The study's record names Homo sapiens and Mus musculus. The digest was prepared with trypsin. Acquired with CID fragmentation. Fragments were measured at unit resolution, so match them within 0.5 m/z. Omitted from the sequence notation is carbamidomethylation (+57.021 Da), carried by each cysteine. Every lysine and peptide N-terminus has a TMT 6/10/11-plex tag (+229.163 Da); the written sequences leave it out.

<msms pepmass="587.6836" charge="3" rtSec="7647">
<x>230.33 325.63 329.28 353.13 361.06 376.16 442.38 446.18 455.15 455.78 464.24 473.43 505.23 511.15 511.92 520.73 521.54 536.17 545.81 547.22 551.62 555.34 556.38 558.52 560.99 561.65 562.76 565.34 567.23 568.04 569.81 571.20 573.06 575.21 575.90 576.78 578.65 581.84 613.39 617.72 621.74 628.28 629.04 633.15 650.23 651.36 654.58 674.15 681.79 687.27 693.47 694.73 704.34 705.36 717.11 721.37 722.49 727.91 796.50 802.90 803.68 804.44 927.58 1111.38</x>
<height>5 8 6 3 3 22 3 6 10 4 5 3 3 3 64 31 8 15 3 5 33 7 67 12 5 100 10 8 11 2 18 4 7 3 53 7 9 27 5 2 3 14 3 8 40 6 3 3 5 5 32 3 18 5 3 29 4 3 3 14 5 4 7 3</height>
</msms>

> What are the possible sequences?
LTAIPTTIANCK
Assignment confidence: very high

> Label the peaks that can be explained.
376.16 is y1 | 536.17 is y2 | 650.23 is y3 | 325.63 is y3^2 | 721.37 is y4 | 361.06 is y4^2 | 567.23 is y8^2 | 628.28 is b4 | 927.58 is b7 | 464.24 is b7^2 | 520.73 is b8^2 | 556.38 is b9^2 | 613.39 is b10^2 | 693.47 is b11^2 | 633.15 is y3-NH3 | 704.34 is y4-NH3 | 455.15 is b7-H2O^2 | 511.92 is b8-H2O^2 | 581.84 is prec-H2O^3 | 651.36 is y3 isotope | 705.36 is y4-NH3 isotope | 722.49 is y4 isotope

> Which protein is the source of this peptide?
PH domain leucine-rich repeat-containing protein phosphatase 2 (Phlpp2, Q8BXA7, Mus musculus), residues 677 to 688.

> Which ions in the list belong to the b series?
b4, b7, b8, b9, b10 and b11.